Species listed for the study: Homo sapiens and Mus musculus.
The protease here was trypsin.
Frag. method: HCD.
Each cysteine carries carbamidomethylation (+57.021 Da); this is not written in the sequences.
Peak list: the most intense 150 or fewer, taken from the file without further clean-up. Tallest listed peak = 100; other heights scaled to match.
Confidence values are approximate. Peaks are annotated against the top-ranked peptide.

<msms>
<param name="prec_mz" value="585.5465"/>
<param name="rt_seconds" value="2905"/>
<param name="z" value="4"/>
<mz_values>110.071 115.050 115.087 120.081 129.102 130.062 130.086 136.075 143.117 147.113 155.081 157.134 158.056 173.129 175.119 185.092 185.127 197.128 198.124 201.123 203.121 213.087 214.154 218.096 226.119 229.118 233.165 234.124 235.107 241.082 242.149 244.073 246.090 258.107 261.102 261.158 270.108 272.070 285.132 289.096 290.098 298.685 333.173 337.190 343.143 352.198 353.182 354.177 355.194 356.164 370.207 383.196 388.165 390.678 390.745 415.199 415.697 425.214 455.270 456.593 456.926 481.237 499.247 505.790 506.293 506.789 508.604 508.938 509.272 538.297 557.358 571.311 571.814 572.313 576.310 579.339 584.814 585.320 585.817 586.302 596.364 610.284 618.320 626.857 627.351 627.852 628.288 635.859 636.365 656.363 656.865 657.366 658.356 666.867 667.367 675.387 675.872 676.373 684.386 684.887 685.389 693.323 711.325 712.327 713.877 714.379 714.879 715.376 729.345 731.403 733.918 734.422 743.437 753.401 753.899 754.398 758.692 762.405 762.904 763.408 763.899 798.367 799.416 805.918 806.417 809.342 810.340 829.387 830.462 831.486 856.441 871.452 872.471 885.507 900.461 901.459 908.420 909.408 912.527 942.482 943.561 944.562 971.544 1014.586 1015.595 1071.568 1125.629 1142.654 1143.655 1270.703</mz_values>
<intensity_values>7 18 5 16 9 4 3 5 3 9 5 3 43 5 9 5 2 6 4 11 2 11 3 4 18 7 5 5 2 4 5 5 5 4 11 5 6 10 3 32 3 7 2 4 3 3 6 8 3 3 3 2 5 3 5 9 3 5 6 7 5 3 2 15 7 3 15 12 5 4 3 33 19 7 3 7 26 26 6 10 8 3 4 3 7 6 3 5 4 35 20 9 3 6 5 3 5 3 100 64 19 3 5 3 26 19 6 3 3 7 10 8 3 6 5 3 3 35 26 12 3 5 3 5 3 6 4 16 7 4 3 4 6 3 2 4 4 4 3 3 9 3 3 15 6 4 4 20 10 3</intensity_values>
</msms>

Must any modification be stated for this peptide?
No modification to report.

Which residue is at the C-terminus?
Arginine, R.

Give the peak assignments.
ion	m/z
y12++	656.363
y14++	762.405
y10++	571.311
y13++	713.877
y14++ isotope	762.904
y12++ isotope	656.865
y10++ isotope	571.814
y13++ isotope	714.379
y9++	505.790
y14+++	508.604
y14+++ isotope	508.938
y14++ 2nd isotope	763.408
y12++ 2nd isotope	657.366
y1	175.119
y5	596.364
y10++ 2nd isotope	572.313
y5++	298.685
y9++ isotope	506.293
y5-NH3	579.339
y13++ 2nd isotope	714.879
y8++	455.270
y14-H2O++	753.401
int. PDG	270.108
b3-NH3	353.182
y14+++ 2nd isotope	509.272
y7++	390.745
b7-H2O	798.367
b6-H2O	711.325
y15++	805.918
y14-H2O++ isotope	753.899
b2	242.149
y15++ isotope	806.417
b6-H2O isotope	712.327
b5	628.288
y16++	856.441
y14-H2O++ 2nd isotope	754.398
b4-H2O	481.237
b3	370.207
b3-H2O	352.198
b6	729.345
b5-H2O	610.284
a2	214.154
y13++ 3rd isotope	715.376
b4	499.247

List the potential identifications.
QLQEETSPDGIMTEALPPARR
Match confidence: almost certain

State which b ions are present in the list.
b2, b3, b4, b5 and b6.

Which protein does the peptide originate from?
NADH dehydrogenase [ubiquinone] 1 beta subcomplex subunit 9 (Ndufb9, Q9CQJ8, Mus musculus), residues 139 to 159.